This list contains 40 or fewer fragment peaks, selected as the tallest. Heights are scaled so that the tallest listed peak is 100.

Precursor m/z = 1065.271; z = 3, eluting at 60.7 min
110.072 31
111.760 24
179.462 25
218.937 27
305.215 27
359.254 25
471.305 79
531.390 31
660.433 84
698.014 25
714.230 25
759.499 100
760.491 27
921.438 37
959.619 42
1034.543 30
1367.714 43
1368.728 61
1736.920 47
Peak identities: y8 at 921.438; y9 +L at 1034.543; y12 +PVH at 1367.714; b2 +[TMTpro]-LL at 531.390; b3 +E at 660.433; b4 +V at 759.499; b6 +VT at 959.619; imm H at 110.072; tag ion at 305.215; y12 isotope at 1368.728
Best match: [TMTpro]-LLEVVTAISDIPTGIPVHLELASMTNR, probable
Formula: C136[13C]7H242N34[15N]2O43S
Calculated mass: 3192.7753 Da
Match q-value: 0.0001
Organism: Mus musculus
Order taken from the database: L1-L2, V5-T6, A7-I15, P16-H18, E20-R27

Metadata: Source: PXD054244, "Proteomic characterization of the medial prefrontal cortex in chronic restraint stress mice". The sample originates from Mus musculus. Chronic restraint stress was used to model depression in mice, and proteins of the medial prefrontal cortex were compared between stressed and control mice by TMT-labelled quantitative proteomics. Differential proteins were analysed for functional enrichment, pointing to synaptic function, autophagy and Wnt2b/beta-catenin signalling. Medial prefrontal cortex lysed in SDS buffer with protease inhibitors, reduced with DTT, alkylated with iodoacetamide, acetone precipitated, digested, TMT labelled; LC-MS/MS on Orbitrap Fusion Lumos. Sample conditions: material: medial prefrontal cortex. Peptides were generated by digestion with trypsin. Mass spectrometer: Orbitrap Fusion Lumos.